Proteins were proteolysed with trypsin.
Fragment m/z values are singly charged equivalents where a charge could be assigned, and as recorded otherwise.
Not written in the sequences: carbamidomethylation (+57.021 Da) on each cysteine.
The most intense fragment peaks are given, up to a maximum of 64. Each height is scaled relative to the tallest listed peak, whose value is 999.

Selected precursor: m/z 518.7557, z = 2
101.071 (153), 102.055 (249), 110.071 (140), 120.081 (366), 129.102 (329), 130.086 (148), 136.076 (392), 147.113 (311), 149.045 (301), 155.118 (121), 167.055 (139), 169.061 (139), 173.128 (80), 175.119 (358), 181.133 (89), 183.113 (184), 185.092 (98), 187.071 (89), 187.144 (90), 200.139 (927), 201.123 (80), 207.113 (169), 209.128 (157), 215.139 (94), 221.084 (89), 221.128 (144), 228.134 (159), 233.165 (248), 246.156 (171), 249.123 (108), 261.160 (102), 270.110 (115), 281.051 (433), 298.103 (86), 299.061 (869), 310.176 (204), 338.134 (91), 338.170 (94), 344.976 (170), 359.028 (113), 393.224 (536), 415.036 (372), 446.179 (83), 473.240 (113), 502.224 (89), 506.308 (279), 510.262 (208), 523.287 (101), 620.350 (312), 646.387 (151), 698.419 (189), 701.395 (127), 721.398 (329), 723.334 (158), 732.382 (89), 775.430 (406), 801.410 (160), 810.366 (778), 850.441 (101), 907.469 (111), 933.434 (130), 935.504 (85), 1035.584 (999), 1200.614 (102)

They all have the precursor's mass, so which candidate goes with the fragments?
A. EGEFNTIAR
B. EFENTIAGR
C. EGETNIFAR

C (EGETNIFAR). b and y ion matches: 6 for A, 2 for B and 9 for C.

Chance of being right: 0.99
Peak assignments:
102.055  a1+
120.081  imm(F)
169.061  b2-H2O+
175.119  y1+
187.071  b2+
246.156  y2+
298.103  b3-H2O+
393.224  y3+
506.308  y4+
620.350  y5+
721.398  y6+
850.441  y7+
907.469  y8+